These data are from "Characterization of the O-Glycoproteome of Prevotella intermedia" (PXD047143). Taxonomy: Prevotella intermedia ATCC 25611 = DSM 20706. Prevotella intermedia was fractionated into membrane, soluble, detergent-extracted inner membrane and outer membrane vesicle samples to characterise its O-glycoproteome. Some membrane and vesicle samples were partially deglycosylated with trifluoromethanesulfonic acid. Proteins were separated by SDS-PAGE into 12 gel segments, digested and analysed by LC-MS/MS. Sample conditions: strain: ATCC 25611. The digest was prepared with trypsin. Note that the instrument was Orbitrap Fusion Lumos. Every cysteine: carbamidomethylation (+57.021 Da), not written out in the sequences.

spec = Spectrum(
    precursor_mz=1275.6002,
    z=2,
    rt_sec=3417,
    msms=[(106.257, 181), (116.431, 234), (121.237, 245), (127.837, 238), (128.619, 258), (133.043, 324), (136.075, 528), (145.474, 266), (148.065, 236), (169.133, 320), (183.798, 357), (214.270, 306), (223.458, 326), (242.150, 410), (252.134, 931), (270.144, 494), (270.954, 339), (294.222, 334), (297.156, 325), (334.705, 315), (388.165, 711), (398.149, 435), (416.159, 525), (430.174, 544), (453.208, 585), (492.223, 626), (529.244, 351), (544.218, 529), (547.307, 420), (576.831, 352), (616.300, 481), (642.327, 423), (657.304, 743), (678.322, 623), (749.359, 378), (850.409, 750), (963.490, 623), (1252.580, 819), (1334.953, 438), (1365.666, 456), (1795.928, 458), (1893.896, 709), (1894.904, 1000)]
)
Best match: (ac)-NLCNIPCSALLSSDITASVNCAK
Probability correct: 90%
Close rivals: none found
Modified residues: acetylation on the N-terminus; Molecular formula: C104H176N30O38S3; Theoretical neutral mass: 2549.1924 Da; Mass error: -2.6 ppm; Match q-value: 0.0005; Source protein: Lysozyme C (LYZ, P00698); Position in protein: 92-114; Organism: Gallus gallus; Neutral mass: 2549.186 Da; Order not shown by the fragments: N1-L2, P6-L10, S12-D14, S18-V19, N20-K23
What each peak is: 1894.904 is y18 13C, 252.134 is b2-H2O, 1252.580 is y12, 850.409 is y8, 657.304 is b5, 388.165 is int(LCN), 1893.896 is y18, 492.223 is y4, 678.322 is y6, 963.490 is y9, 430.174 is b3, 544.218 is b4, 416.159 is int(PCSA), 270.144 is b2, 1365.666 is y13, 642.327 is int(PCSALL), 242.150 is a2, 749.359 is y7, 529.244 is int(PCSAL), 133.043 is Imm-C(cam)